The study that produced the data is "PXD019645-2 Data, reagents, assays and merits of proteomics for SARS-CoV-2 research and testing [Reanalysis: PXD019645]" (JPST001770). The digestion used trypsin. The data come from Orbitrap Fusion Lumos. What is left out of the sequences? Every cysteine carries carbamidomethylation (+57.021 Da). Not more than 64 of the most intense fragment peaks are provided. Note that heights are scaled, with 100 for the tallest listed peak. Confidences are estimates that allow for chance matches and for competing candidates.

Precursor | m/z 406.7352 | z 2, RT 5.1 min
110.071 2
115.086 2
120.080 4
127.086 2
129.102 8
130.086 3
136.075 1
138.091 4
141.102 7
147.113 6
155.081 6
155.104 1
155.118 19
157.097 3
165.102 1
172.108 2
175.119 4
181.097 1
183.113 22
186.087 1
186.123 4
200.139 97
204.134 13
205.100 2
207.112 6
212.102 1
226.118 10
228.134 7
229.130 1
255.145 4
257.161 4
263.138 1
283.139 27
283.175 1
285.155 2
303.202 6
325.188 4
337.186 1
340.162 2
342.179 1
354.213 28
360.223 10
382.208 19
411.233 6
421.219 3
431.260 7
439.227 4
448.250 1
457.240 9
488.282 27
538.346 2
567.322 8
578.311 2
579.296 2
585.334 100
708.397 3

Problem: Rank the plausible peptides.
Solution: NLPGAGVGK
ID confidence: 99%

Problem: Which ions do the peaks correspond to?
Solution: 127.086: internal PG-CO | 129.102: y1-H2O+ | 130.086: y1-NH3+ | 147.113: y1+ | 155.081: internal PG | 157.097: internal GV | 186.087: internal GAG | 186.123: y2-H2O+ | 200.139: a2+ | 204.134: y2+ | 226.118: internal PGA | 228.134: b2+ | 283.139: internal PGAG | 285.155: internal GAGV | 303.202: y3+ | 325.188: b3+ | 354.213: a4+ | 360.223: y4+ | 382.208: b4+ | 431.260: y5+ | 439.227: internal PGAGVG | 488.282: y6+ | 585.334: y7+